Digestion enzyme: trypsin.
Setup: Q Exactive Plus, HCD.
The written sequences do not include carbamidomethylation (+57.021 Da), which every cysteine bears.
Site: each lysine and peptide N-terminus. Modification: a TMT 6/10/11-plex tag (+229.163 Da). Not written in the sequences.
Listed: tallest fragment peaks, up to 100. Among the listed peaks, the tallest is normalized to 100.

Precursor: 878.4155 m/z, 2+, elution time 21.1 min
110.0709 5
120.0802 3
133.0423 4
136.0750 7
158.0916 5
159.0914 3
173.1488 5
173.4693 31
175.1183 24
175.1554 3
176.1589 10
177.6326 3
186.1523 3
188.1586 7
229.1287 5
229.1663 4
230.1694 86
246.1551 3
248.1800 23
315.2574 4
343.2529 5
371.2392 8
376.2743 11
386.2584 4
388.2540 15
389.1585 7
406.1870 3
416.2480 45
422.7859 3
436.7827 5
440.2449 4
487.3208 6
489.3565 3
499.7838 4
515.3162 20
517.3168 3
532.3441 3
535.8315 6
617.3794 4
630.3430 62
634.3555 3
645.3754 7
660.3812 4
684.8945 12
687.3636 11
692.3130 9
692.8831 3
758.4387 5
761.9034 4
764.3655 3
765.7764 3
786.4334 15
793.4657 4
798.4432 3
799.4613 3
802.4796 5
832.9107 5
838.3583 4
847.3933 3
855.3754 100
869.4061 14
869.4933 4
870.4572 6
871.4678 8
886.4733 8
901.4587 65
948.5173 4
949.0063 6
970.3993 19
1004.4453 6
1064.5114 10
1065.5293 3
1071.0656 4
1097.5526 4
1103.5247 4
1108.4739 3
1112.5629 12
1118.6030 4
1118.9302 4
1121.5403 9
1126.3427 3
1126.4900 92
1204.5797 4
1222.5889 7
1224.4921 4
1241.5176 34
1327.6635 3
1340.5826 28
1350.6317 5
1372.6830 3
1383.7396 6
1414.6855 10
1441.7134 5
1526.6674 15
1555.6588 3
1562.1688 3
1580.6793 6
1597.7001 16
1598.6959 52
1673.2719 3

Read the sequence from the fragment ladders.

The precursor is at m/z 878.4155, its charge is 2+, and its neutral mass is 1754.816 Da.

Start at 19.018 (water plus a proton) and follow the y series from the C-terminus:
y1 175.1183: +156.1005 = R
y2 246.1551: +71.0368 = A
y3 406.1870: +160.0319 = C(+57.02)
y? 692.3130: +286.1260 = residues not identified by this step
y? 855.3754: +163.0624 = Y
y? 970.3993: +115.0239 = D
y? 1126.4900: +156.0907 = a gap that fits R, or G + V (order open)
y? 1241.5176: +115.0276 = D
y? 1340.5826: +99.0650 = V
From the final y ion to the whole peptide (MH+): 415.24 = W with the terminal +229.16

b ladder (N-terminus first), start = proton (1.007):
b1 416.2480: +415.2407 = W with the terminal +229.16
b2 515.3162: +99.0682 = V
b3 630.3430: +115.0268 = D
b4 687.3636: +57.0206 = G
b5 786.4334: +99.0698 = V
b6 901.4587: +115.0253 = D
b7 1064.5114: +163.0527 = Y
b8 1121.5403: +57.0289 = G
b9 1222.5889: +101.0486 = T

From b 1222.5889, y 406.1870 and the neutral mass: 128.06 = Q

The peptide matched here is WVDGVDYGTQCAR; its mass is calculated as 1754.825 Da.

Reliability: 99%
Peak annotations:
ion	m/z
y7	855.3754
y10	1126.4900
whole tag	230.1694
b6	901.4587
b3	630.3430
b1	416.2480
y11	1241.5176
y12	1340.5826
y1	175.1183
b2	515.3162
y8	970.3993
a1	388.2540
b5	786.4334
parent-H2O²⁺	869.4061
b4	687.3636
b7	1064.5114
y6	692.3130
b8	1121.5403
immonium Y	136.0750
y3-NH3	389.1585
b9	1222.5889
a2	487.3208
y1-NH3	158.0916
y2-NH3	229.1287
a5	758.4387
b8-H2O	1103.5247
immonium C(cam)	133.0423
y11-NH3	1224.4921
b9-H2O	1204.5797
y3	406.1870
y2	246.1551
y10-H2O	1108.4739
immonium W	159.0914